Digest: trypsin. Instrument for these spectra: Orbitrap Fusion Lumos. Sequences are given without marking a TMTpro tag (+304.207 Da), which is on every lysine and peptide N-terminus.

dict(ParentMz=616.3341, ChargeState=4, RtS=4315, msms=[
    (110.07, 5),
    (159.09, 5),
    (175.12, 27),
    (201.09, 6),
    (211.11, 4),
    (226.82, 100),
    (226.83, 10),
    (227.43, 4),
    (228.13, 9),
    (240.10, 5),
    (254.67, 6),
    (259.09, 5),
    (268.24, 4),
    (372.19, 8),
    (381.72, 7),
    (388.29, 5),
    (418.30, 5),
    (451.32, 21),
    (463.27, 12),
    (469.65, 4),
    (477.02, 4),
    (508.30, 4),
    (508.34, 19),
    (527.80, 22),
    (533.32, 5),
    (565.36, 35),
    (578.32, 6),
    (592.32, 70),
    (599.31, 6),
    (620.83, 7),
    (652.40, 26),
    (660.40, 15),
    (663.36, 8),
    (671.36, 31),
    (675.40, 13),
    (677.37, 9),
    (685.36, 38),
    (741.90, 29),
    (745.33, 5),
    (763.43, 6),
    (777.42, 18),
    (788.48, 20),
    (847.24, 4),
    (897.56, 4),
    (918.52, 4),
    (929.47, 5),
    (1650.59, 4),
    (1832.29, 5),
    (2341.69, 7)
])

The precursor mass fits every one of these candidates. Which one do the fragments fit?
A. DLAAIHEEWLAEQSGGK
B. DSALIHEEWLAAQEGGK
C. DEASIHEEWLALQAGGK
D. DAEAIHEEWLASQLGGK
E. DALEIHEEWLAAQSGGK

A
Count the b and y ions that match: 14 for A, 5 for B, 4 for C, 4 for D and 5 for E.

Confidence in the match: confident
Peak identities:
592.32 b8^2+
685.36 b9^2+
565.36 y3
741.90 b10^2+
652.40 y4
527.80 b7^2+
451.32 y1
788.48 b5
508.34 y2
777.42 b11^2+
675.40 b4
463.27 b6^2+
381.72 y5-18^2+
201.09 int. AE
763.43 y5-17
254.67 y2^2+
259.09 int. EE
159.09 immonium W
533.32 b2
110.07 immonium H